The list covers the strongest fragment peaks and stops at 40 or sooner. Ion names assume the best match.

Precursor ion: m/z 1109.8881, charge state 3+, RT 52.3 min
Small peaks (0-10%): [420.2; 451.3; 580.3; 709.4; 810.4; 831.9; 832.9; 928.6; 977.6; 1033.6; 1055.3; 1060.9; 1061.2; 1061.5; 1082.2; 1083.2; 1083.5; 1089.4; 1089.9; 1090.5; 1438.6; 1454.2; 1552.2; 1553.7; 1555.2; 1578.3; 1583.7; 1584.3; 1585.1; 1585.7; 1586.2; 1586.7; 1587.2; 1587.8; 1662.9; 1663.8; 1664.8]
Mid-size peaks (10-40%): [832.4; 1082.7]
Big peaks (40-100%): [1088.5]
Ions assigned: -
Peptide call: none found
Neutral mass: 3326.642 Da

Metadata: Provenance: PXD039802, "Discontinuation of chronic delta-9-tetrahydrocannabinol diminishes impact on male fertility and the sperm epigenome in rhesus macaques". Source organism: Macaca mulatta. The sample: run type: fraction series; material: seminal fluid; mixed conditions: pre-THC, moderate THC, heavy THC and post-discontinuation samples plus pooled reference. The protease used was trypsin. MS used: Orbitrap Fusion. Fragment tolerance: 0.5 m/z.